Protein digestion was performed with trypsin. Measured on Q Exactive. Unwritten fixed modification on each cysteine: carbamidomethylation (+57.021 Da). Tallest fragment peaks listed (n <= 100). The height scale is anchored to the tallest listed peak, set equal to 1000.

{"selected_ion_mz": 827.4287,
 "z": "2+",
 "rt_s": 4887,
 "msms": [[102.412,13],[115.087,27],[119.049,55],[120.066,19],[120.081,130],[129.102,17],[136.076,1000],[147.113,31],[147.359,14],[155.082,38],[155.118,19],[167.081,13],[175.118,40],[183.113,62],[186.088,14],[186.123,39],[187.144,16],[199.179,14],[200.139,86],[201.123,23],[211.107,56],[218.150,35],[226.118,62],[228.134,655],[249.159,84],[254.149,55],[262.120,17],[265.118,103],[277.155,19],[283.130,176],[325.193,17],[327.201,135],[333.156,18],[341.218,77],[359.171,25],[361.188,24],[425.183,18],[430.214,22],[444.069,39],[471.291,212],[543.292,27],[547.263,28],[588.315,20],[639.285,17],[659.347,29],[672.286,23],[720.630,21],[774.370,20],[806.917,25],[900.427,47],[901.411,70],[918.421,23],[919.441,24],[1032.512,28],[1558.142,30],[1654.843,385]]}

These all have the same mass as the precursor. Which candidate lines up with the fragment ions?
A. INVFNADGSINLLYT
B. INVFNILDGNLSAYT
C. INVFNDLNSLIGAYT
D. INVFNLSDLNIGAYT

(A)
Counting the matched b and y ions gives 8 for A, 5 for B, 5 for C and 5 for D.

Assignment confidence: 0.99
Ion assignments:
  120.066 y1
  283.130 y2
  228.134 b2
  327.201 b3
  588.315 b5
  659.347 b6
  774.370 b7
  918.421 b9
  265.118 y2-H2O
  211.107 b2-NH3
  900.427 b9-H2O
  901.411 b9-NH3
  200.139 a2
  183.113 int(SI-H2O)
  186.088 int(NA)
  201.123 int(SI)
  249.159 int(LY-CO)
  262.120 int(FN)
  277.155 int(LY)
  333.156 int(FNA)
  341.218 int(INL)
  361.188 int(NVF)
  120.081 imm. F
  136.076 imm. Y